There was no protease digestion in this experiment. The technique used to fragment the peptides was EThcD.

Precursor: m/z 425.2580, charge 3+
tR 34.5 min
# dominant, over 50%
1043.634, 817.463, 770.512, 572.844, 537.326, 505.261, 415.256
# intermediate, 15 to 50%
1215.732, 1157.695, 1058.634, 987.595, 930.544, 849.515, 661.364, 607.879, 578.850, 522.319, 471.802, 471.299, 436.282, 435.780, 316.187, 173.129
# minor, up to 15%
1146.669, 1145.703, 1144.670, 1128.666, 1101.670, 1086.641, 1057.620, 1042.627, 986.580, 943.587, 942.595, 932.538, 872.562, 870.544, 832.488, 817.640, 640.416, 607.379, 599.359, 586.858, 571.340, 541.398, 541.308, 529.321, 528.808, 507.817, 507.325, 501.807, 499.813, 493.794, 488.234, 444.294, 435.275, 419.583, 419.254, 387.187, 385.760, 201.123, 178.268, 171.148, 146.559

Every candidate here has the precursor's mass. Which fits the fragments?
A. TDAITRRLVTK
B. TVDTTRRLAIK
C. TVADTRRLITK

(C)

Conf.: 99%
Labelled peaks:
173.129  a2
201.123  b2
385.760  z6(2+)
387.187  b4
419.254  precursor-H2O(3+)
419.583  precursor-NH3(3+)
435.780  y7-NH3(2+)
436.282  z7(2+)
444.294  y7(2+)
488.234  b5
493.794  z8(2+)
501.807  y8(2+)
505.261  c5
522.319  c9(2+)
528.808  y9-NH3(2+)
529.321  z9(2+)
537.326  y9(2+)
572.844  c10(2+)
578.850  z10(2+)
586.858  y10(2+)
661.364  c6
770.512  z6
817.463  c7
870.544  y7-NH3
872.562  z7+H
930.544  c8
986.580  z8
987.595  z8+H
1042.627  c9-H
1043.634  c9
1057.620  z9
1058.634  z9+H
1144.670  c10
1157.695  z10+H